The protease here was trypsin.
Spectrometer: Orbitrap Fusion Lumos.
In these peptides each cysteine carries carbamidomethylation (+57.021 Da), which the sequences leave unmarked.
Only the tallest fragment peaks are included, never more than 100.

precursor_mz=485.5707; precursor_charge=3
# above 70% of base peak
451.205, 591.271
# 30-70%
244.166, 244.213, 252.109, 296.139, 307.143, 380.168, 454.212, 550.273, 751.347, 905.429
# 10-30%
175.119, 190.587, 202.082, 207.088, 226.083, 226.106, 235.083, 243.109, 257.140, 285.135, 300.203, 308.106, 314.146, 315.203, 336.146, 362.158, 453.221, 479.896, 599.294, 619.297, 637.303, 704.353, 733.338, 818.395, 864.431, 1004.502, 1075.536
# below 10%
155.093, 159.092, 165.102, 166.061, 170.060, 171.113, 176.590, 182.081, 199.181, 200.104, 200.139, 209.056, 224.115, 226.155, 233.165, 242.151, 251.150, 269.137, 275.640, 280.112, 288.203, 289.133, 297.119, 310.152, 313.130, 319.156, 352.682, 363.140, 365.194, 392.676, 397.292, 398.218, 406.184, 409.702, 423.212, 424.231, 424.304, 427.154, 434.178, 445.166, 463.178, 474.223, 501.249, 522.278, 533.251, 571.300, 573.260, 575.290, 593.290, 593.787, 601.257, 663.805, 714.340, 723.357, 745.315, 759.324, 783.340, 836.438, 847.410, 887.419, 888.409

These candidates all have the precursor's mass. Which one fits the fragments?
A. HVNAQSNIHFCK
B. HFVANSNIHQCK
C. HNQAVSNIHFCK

Choose C, HNQAVSNIHFCK. Ion types: b and y; matched: 17 for A, 2 for B and 24 for C.

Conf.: firm
Fragment ions: int. AV = 171.113, b3²⁺ = 190.587, int. QA = 200.104, int. SN = 202.082, a2 = 224.115, b4²⁺ = 226.106, b2-NH3 = 235.083, int. NQ = 243.109, int. IH = 251.150, b2 = 252.109, int. HF-CO = 257.140, b5²⁺ = 275.640, int. FC-CO = 280.112, int. HF = 285.135, y2-H2O = 289.133, y4²⁺ = 296.139, y2 = 307.143, int. FC = 308.106, b6-H2O²⁺ = 310.152, int. NQA = 314.146, b6²⁺ = 319.156, y5²⁺ = 352.682, b3-H2O = 362.158, b3-NH3 = 363.140, int. NIH = 365.194, b3 = 380.168, int. IHF = 398.218, y6²⁺ = 409.702, a4 = 423.212, b4-NH3 = 434.178, int. HFC = 445.166, b4 = 451.205, y7²⁺ = 453.221, y3 = 454.212, prec-NH3³⁺ = 479.896, b9²⁺ = 501.249, a5 = 522.278, b5-NH3 = 533.251, b5 = 550.273, y4-H2O = 573.260, y4 = 591.271, y10-H2O²⁺ = 593.290, y10-NH3²⁺ = 593.787, b6-H2O = 619.297, b6 = 637.303, y5 = 704.353, a7 = 723.357, b7-H2O = 733.338, b7 = 751.347, y6 = 818.395, a8 = 836.438, b8-NH3 = 847.410, b8 = 864.431, y7-H2O = 887.419, y7-NH3 = 888.409, y7 = 905.429, y8 = 1004.502, y9 = 1075.536